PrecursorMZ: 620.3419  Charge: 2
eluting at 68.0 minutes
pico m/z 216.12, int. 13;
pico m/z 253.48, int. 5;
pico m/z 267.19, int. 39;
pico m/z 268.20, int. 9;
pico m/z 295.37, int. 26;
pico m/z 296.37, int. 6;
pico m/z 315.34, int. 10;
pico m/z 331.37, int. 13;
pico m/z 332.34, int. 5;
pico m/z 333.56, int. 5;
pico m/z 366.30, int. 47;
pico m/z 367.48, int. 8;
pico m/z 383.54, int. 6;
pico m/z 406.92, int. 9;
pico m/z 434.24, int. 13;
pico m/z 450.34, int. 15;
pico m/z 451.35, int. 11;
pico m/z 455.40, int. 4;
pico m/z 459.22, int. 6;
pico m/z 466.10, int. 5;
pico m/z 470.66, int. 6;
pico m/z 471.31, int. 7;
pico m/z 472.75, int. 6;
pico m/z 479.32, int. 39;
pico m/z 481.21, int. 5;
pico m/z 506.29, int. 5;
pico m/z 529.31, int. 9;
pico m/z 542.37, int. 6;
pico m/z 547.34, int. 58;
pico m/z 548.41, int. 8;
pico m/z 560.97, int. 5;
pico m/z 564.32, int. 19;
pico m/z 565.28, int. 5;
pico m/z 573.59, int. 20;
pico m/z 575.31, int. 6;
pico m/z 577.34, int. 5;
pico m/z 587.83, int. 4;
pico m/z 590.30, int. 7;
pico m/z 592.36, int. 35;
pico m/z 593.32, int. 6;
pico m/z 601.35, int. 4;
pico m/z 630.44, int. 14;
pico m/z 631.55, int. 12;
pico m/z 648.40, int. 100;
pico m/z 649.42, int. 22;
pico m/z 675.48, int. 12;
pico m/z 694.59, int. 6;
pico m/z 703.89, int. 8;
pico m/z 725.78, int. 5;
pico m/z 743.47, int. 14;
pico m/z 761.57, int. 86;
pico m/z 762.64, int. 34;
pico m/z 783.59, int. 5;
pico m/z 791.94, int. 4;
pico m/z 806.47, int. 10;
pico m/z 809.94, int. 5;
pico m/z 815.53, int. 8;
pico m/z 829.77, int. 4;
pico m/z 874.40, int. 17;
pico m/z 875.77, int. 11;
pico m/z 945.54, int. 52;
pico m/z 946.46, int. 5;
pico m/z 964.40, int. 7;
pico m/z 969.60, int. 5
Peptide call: FFALLTPTW(ox)K (0.65); FFALLTP(ox)TWK (0.25)
The peaks do not settle the modification site.
Identified fragments for the first candidate: y3 = 450.34 | y4 = 547.34 | y5 = 648.40 | y6 = 761.57 | y7 = 874.40 | y8 = 945.54 | b2 = 295.37 | b3 = 366.30 | b4 = 479.32 | b5 = 592.36 | y2-H2O = 331.37 | y4-H2O = 529.31 | y5-H2O = 630.44 | y6-H2O = 743.47 | b6-H2O = 675.48 | a2 = 267.19 | b3 isotope = 367.48 | y4 isotope = 548.41 | b5 isotope = 593.32 | y5 isotope = 649.42 | y6 isotope = 762.64 | y8 isotope = 946.46

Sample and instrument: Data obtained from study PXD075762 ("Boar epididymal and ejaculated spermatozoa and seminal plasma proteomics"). The sample analysed here came from Sus scrofa domesticus. Experimental condition: strain: Pietrain; material: epididymal spermatozoa; health: mature fertile; fraction: gel band 19; extract: SDS extraction, SDS-PAGE in-gel tryptic digest. The digest was prepared with trypsin. Peptides were fragmented with CID and the spectra were recorded on LTQ Orbitrap Velos. Fragments were measured at unit resolution, so match them within 0.5 m/z.